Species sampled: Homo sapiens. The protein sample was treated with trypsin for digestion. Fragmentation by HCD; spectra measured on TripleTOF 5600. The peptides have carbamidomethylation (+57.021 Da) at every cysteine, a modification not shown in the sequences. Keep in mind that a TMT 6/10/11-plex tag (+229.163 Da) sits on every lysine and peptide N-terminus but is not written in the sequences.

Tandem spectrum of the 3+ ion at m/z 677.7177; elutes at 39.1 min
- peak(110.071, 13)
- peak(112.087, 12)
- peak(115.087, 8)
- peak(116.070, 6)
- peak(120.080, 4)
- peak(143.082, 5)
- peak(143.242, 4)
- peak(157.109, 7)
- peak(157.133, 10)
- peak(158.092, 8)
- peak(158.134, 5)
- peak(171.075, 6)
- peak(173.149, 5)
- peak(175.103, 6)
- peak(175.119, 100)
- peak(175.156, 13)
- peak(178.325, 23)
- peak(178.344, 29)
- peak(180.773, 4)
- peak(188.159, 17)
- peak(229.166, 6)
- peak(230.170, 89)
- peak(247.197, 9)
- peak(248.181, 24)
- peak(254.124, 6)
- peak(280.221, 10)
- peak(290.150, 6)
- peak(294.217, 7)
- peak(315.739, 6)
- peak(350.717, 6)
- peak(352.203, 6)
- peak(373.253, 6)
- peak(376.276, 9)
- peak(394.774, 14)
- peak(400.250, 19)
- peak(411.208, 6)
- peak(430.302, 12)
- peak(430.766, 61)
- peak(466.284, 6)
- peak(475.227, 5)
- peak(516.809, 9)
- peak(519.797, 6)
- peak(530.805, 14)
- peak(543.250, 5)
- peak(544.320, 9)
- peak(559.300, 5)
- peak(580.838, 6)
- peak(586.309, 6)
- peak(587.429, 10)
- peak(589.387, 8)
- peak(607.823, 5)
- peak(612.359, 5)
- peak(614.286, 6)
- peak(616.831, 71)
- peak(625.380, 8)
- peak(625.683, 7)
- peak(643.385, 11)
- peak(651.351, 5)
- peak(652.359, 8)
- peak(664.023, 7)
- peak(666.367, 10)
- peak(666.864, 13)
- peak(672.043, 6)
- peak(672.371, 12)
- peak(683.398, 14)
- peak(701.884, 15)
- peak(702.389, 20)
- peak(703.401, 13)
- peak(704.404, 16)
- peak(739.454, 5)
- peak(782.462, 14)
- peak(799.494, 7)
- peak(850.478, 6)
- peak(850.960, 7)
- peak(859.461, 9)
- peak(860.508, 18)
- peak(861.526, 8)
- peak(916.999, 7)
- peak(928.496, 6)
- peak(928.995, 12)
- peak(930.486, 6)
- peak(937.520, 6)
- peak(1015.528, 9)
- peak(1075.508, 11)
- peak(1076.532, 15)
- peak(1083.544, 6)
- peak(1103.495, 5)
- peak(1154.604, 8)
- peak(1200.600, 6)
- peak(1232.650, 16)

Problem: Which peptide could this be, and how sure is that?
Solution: KASDAEGDVAALNRR
Probability: 99%
Other possibilities: none close

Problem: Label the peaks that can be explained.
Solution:
112.087  imm(R-NH3)
157.109  y1-H2O
158.092  y1-NH3
175.119  y1
230.170  tag ion
294.217  b1^2
350.717  y6^2
373.253  b3^2
400.250  y7^2
430.766  b4^2
466.284  b5^2
530.805  b6^2
586.309  y11^2
587.429  b1
607.823  b8-H2O^2
612.359  y5-NH3
616.831  b8^2
666.367  b9^2
666.864  b9^2 13C
672.043  precursor-NH3^3
672.371  precursor-NH3^3 13C
683.398  y6-NH3
701.884  b10^2
702.389  b10^2 13C
782.462  y7-NH3
799.494  y7
850.960  b13^2
860.508  b4
1083.544  y10-NH3
1154.604  y11-NH3
1232.650  b8

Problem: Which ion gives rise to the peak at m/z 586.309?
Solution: m/z: 586.309 | Ion: y11^2 | Description: the last 11 residues (AEGDVAALNRR), charge 2+

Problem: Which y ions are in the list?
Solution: y1, y6, y7 and y11.

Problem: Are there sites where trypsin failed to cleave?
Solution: The peptide has 2, after K1 and R14.